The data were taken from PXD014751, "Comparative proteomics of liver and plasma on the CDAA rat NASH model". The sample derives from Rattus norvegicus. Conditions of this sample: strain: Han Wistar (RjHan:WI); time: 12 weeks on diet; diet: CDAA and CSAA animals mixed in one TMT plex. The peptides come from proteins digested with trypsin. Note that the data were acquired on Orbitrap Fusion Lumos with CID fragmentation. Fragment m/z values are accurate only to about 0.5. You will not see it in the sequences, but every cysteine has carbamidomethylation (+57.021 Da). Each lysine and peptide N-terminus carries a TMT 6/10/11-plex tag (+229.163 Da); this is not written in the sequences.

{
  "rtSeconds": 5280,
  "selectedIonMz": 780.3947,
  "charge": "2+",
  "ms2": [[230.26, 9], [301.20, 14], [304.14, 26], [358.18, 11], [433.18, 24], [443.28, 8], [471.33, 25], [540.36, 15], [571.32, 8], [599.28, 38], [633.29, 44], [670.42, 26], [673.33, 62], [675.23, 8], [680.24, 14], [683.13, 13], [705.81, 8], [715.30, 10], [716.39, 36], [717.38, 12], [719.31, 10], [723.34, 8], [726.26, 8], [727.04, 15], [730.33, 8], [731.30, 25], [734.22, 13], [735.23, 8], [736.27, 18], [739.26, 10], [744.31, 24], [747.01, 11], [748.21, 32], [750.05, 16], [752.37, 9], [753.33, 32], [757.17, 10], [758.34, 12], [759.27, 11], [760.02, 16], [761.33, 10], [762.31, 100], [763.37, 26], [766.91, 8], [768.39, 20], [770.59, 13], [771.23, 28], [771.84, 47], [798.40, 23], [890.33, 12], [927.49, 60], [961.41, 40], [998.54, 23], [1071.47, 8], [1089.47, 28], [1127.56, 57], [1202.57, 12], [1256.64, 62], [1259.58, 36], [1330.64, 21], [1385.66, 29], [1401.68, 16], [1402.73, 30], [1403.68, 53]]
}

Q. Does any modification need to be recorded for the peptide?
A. No modifications to list.

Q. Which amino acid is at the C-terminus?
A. R (arginine).

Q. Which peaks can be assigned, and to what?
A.
ion	m/z
y2 +ER	304.14
y3 +E	433.18
y5 +AE	633.29
y6 +E	762.31
y7 +Q	890.33
y8 +A	961.41
y9 +Q	1089.47
y10 +L	1202.57
y11 +G	1259.58
b1 +A	301.20
b2 +G	358.18
b3 +L	471.33
b4 +Q	599.28
b5 +A	670.42
b6 +Q	798.40
b7 +E	927.49
b8 +A	998.54
b9 +E	1127.56
b10 +E	1256.64
b11 +E	1385.66
y6-H2O	744.31
y9-H2O	1071.47
a3	443.28
a4	571.32
prec-H2O^2+	771.84
y6 isotope	763.37

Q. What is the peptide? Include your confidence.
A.
- AGLQAQEAEEER (confidence 0.99)